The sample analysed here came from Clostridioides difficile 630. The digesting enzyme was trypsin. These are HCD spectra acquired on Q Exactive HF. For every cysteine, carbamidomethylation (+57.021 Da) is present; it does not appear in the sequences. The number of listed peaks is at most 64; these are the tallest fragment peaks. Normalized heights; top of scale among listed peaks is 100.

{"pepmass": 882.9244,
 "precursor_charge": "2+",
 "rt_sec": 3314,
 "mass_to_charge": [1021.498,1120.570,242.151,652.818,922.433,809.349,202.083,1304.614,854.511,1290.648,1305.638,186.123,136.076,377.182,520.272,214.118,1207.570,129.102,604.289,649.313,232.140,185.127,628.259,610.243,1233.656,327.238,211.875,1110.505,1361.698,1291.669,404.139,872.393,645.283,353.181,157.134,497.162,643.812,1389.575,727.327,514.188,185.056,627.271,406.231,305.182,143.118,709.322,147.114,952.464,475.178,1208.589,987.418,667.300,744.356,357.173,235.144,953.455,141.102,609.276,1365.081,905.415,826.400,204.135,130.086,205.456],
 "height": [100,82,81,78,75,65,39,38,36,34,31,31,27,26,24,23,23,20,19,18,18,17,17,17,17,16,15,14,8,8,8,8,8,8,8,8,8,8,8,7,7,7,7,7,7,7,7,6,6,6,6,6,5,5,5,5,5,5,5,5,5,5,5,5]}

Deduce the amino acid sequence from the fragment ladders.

Neutral precursor mass: 1763.834 Da, from m/z 882.9244 at charge 2+.

y ions, from the C-terminus, starting at water plus a proton (19.018):
y1 147.114: +128.096 = K
y2 204.135: +57.021 = G
y3 305.182: +101.047 = T
y4 406.231: +101.049 = T
y5 520.272: +114.041 = N
y6 649.313: +129.041 = E
y7 809.349: +160.036 = C(+57.02)
y8 922.433: +113.084 = L/I
y9 1021.498: +99.065 = V
y10 1120.570: +99.072 = V
y11 1233.656: +113.086 = L/I
y? 1361.698: +128.042 = possibly Q, or A + G (order not shown)
How far from the last y ion to MH+? 403.14 = a gap that this step does not resolve

b-ion ladder, read starting at the N-terminus, from a single proton (1.007):
b2 202.083: +201.076 = possibly N + S (order not shown)
b4 404.139: +202.056 = possibly D + S (order not shown)
b5 475.178: +71.039 = A
b7 645.283: +170.105 = possibly A + V, or G + L/I (order not shown)
b8 744.356: +99.073 = V

b 475.178 plus y 1233.656 differs from the neutral mass plus two protons by 57.01 = G

What the steps support is [201.076 Da][202.056 Da]AGLVVLCENTTGK; they leave the rest open. Leu and Ile weigh the same, so both are written L.

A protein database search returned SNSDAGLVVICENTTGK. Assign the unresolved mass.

Gap 201.076 -> SN (201.075)
Gap 202.056 -> SD (202.059)
The peptide's calculated mass is 1763.836 Da.

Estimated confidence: 0.99
Labelled peaks: 129.102 y1-18; 130.086 y1-17; 147.114 y1; 185.056 b2-17; 186.123 y2-18; 202.083 b2; 204.135 y2; 242.151 internal AGL; 305.182 y3; 404.139 b4; 406.231 y4; 475.178 b5; 514.188 b6-18; 520.272 y5; 627.271 b7-18; 628.259 b7-17; 645.283 b7; 649.313 y6; 727.327 b8-17; 744.356 b8; 809.349 y7; 826.400 b9-17; 905.415 y8-17; 922.433 y8; 1021.498 y9; 1120.570 y10; 1233.656 y11; 1361.698 y13